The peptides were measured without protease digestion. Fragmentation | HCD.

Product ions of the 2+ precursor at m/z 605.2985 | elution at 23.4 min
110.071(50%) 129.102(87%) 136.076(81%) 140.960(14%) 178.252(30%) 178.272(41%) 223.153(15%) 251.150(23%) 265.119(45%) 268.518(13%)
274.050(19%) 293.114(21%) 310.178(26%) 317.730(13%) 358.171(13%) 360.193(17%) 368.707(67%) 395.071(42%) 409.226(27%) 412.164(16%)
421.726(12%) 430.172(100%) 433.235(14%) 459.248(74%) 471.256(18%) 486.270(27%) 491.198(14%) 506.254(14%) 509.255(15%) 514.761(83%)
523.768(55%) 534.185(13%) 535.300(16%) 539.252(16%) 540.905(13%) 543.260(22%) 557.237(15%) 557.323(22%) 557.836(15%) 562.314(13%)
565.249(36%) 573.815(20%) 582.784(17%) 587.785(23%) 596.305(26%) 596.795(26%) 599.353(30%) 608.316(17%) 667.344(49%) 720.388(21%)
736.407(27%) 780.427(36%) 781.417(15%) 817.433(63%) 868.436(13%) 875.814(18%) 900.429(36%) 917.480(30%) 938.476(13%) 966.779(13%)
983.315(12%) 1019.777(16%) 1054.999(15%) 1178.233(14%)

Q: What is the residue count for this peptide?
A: Residue count: 9.

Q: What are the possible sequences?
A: YEHIKNDKY
Match confidence: 99%
Close rivals: none close

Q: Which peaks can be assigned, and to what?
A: {"110.071": "imm H", "136.076": "imm Y", "251.150": "internal-HI", "265.119": "a2", "293.114": "b2", "310.178": "y2", "358.171": "internal-KND", "412.164": "b3-H2O", "430.172": "b3", "459.248": "y7++", "471.256": "internal-IKND", "486.270": "internal-KNDK", "506.254": "b8-NH3++", "514.761": "b8++", "523.768": "y8++", "539.252": "y4", "543.260": "b4", "596.305": "prec-H2O++", "596.795": "prec-NH3++", "667.344": "y5", "780.427": "y6", "900.429": "b7", "917.480": "y7"}

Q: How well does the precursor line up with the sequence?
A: The calculated m/z is 605.2986, so the error is -0.1 ppm.

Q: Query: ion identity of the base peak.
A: Ion: b3. m/z: 430.172. Corresponds to the first 3 residues (YEH), charge 1+.